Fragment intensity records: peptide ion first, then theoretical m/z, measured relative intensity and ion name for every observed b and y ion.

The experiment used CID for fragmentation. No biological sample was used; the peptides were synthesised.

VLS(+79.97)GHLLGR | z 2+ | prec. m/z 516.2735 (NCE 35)
175.119 6 y1+
213.160 6 b2+
232.140 15 y2+
298.187 2 y5++
326.698 3 y6++
344.165 1 b6++
345.224 22 y3+
380.158 8 b3+
400.707 2 b7++
410.197 49 y7++
429.218 1 b8++
458.309 100 y4+
466.739 49 y8++
574.238 8 b5+
595.367 7 y5+
652.389 14 y6+
687.323 8 b6+
800.407 10 b7+
819.387 17 y7+
857.428 3 b8+

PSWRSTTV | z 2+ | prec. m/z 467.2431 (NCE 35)
185.092 27 b2+
219.134 25 y2+
264.140 2 b4++
307.656 4 b5++
320.182 3 y3+
358.180 14 b6++
371.171 7 b3+
375.201 1 y6++
407.214 2 y4+
408.704 100 b7++
418.717 3 y7++
527.273 24 b4+
563.315 25 y5+
614.305 9 b5+
715.352 44 b6+
749.394 98 y6+
816.400 34 b7+
836.426 77 y7+

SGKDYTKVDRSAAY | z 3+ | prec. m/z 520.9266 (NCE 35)
182.081 23 y1+
253.118 7 y2+
273.156 4 b3+
388.183 24 b4+
391.196 9 y7++
411.187 2 y4+
440.232 23 b8++
455.243 21 y8++
497.746 14 b9++
505.767 26 y9++
551.246 7 b5+
567.289 13 y5+
575.796 8 b10++
587.299 37 y10++
619.312 4 b11++
644.812 58 y11++
652.294 25 b6+
654.831 25 b12++
682.315 70 y6+
690.349 100 b13++
708.859 12 y12++
737.370 14 y13++
780.389 14 b7+
781.384 62 y7+
879.457 1 b8+
909.479 3 y8+

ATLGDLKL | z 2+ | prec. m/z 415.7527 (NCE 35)
132.102 15 y1+
173.092 36 b2+
260.197 5 y2+
286.176 2 b3+
329.710 31 y6++
343.198 4 b4+
350.205 24 b7++
373.281 14 y3+
380.234 4 y7++
458.225 8 b5+
488.308 9 y4+
545.329 58 y5+
571.309 13 b6+
658.413 100 y6+
699.404 59 b7+
759.461 2 y7+